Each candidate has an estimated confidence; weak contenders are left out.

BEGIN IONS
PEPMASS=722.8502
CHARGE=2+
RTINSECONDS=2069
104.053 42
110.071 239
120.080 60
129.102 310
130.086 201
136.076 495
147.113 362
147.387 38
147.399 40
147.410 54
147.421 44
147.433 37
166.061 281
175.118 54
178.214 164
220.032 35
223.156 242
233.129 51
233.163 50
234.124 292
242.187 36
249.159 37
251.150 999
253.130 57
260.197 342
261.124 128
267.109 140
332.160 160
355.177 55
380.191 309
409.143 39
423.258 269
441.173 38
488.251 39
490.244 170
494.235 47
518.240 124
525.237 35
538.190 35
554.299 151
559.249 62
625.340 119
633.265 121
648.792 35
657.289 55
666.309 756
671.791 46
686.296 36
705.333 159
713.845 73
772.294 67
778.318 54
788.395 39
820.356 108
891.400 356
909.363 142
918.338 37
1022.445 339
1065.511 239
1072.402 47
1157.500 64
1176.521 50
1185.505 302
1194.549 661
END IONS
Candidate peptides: {"LHENYYAMYLK": 0.99}
Modified residues: none | Calculated monoisotopic mass: 1443.6857 Da | Bond coverage: 10 of 10 | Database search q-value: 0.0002 | Residues the ladder does not order: none
Marked peaks: 104.053 [imm. M] | 110.071 [imm. H] | 129.102 [y(1)-H2O] | 130.086 [y(1)-NH3] | 136.076 [imm. Y] | 147.113 [y(1)] | 223.156 [a(2)] | 242.187 [y(2)-H2O] | 251.150 [b(2)] | 260.197 [y(2)] | 267.109 [HE internal] | 380.191 [b(3)] | 423.258 [y(3)] | 441.173 [NYY internal] | 494.235 [b(4)] | 554.299 [y(4)] | 625.340 [y(5)] | 657.289 [b(5)] | 666.309 [y(10)++] | 713.845 [p-H2O++] | 788.395 [y(6)] | 820.356 [b(6)] | 891.400 [b(7)] | 1022.445 [b(8)] | 1065.511 [y(8)] | 1157.500 [a(9)] | 1176.521 [y(9)-H2O] | 1185.505 [b(9)] | 1194.549 [y(9)]

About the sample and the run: Instrument: Orbitrap Fusion ETD (fragmentation by HCD). No biological sample was used; the peptides were synthesised.